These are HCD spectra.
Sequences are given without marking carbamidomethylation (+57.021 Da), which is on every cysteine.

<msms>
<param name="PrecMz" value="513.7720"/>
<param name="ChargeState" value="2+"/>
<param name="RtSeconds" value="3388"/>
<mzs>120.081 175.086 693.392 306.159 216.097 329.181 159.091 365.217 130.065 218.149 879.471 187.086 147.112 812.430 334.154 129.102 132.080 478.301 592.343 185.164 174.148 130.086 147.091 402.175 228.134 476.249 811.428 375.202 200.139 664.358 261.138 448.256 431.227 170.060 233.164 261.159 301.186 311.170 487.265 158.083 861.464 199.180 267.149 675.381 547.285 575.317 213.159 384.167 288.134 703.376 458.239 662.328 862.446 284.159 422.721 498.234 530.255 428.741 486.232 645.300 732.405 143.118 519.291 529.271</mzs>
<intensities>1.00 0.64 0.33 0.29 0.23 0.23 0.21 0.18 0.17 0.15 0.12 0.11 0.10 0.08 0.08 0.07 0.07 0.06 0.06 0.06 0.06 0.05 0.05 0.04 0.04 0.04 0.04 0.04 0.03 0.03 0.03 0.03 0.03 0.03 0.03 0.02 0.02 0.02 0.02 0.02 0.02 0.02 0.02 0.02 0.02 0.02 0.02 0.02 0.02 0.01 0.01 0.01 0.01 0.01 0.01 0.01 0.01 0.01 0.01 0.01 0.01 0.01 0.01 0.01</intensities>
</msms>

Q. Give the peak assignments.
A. 147.112 y1, 218.149 y2, 365.217 y3, 478.301 y4, 592.343 y5, 693.392 y6, 879.471 y7, 334.154 b2, 662.328 b5, 129.102 y1-H2O, 130.086 y1-NH3, 200.139 y2-H2O, 575.317 y5-NH3, 675.381 y6-H2O, 861.464 y7-H2O, 862.446 y7-NH3, 645.300 b5-NH3, 306.159 a2, 216.097 internal-TN, 228.134 internal-NL, 233.164 internal-LF-CO, 261.159 internal-LF, 288.134 internal-WT, 311.170 internal-TNL-H2O, 329.181 internal-TNL, 375.202 internal-NLF, 384.167 internal-WTN-H2O, 402.175 internal-WTN, 476.249 internal-TNLF, 120.081 imm(F), 159.091 imm(W)

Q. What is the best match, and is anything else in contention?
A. {"FWTNLFAK": "secure, 99%"}

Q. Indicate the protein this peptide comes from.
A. Liver carboxylesterase 1 (CES1, P23141), residues 546 to 553.

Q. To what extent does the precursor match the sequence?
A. The error is -3.9 ppm, given a calculated m/z of 513.7740.